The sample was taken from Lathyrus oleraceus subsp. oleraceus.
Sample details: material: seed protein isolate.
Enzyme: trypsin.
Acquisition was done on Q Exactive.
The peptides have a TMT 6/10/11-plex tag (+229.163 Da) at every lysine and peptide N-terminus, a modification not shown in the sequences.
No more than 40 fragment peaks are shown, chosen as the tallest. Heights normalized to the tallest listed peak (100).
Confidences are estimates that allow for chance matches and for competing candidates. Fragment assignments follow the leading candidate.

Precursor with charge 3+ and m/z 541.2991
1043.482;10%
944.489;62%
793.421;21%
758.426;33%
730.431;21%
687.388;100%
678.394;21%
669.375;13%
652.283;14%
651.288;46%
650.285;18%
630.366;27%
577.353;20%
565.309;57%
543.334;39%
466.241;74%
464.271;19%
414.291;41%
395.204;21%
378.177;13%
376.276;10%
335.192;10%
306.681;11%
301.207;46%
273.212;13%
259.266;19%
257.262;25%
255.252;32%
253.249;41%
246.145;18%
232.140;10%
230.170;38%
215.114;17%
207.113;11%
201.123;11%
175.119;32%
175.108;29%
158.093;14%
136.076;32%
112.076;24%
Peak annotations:
* 175.119 = y1+ +R
* 232.140 = y2+ +G
* 395.204 = y3+ +Y
* 466.241 = y4+ +A
* 565.309 = y5+ +V
* 678.394 = y6+ +L
* 793.421 = y7+ +D
* 301.207 = b1+ +A
* 414.291 = b2+ +I
* 543.334 = b3+ +E
* 630.366 = b4+ +S
* 687.388 = b5+ +G
* 758.426 = b6+ +A
* 944.489 = b8+ +AD
* 158.093 = y1-NH3+
* 215.114 = y2-NH3+
* 378.177 = y3-NH3+
* 669.375 = b5-H2O+
* 273.212 = a1+
* 730.431 = a6+
* 136.076 = Y immonium
* 230.170 = cleaved tag
ID: AIESGAADLVAYGR [99%]
Mods: only the fixed ones
Elemental formula: C68[13C]4H117N18[15N]O23
Theoretical neutral mass: 1620.8674 Da
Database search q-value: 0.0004
Source protein: 12-oxophytodienoate reductase 1 (KIW84_060012, A0A9D4VYV4)
Residues: 314-327
Species: Pisum sativum
Residues whose order the peaks leave open: none